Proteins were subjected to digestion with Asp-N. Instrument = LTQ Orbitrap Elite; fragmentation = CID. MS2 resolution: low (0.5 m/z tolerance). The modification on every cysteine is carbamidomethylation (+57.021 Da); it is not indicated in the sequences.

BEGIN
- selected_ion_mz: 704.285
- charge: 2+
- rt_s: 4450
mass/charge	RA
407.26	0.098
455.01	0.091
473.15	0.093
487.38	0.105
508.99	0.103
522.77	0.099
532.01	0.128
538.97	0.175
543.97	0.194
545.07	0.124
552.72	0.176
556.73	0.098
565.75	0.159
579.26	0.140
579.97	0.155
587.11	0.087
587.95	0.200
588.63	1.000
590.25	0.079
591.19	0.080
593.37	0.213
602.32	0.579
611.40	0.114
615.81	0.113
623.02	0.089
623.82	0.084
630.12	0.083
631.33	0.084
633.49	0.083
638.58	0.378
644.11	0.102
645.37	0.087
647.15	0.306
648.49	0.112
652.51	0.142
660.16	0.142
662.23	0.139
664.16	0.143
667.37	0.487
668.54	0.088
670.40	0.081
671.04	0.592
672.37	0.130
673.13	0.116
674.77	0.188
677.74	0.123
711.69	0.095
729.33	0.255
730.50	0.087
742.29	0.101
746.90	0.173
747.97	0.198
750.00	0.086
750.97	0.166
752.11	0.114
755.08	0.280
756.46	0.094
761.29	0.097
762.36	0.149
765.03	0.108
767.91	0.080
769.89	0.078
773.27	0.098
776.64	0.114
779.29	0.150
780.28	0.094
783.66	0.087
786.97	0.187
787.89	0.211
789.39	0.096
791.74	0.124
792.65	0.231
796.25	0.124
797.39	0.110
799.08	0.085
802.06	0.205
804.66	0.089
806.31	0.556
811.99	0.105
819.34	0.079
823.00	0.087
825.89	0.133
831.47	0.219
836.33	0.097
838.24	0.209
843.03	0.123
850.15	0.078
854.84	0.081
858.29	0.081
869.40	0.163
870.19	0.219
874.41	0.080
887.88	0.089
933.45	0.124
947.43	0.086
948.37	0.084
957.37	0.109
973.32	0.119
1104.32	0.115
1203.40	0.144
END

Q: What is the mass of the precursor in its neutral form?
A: 1406.555 Da, i.e. (m/z − 1.00728) × 2.

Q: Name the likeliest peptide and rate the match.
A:
  DDDEGKHCFVW, confident

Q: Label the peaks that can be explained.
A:
532.01: b_5 or y_8²⁺
602.32: b_10²⁺
611.40: y_4
647.15: y_10²⁺
660.16: b_6
779.29: b_7-H2O
933.45: y_7
957.37: b_8
1104.32: b_9
1203.40: b_10